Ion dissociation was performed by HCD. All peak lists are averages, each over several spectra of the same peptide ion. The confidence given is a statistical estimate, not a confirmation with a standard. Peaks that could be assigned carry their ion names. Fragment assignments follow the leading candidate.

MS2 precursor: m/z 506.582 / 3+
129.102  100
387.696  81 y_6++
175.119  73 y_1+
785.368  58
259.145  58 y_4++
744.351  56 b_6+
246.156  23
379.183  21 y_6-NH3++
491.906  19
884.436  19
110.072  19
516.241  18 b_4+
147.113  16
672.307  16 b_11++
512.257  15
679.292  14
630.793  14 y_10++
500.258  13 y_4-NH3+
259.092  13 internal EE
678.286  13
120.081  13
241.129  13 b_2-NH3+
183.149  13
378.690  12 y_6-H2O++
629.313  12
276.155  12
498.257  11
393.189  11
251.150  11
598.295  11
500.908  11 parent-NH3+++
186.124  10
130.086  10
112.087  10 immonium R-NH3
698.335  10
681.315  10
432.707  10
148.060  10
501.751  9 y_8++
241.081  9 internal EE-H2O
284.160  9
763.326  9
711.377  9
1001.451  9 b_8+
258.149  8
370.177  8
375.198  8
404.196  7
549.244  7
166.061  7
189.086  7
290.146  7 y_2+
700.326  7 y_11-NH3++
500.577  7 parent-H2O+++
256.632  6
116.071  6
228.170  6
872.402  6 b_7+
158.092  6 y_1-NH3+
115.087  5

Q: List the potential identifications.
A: TREELDQEARDR
Assignment confidence: 0.99
Also possible: -

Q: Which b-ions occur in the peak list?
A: b4, b6, b7, b8 and b11.

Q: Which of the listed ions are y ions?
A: y1, y2, y4, y6, y8 and y10.

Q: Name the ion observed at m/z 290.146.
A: Peak at m/z 290.146, assigned y_2+: the last 2 residues (DR), charge 1+.

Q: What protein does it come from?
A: Der GTPase-activating protein YihI (yihI, P0A8H6), residues 20 to 31.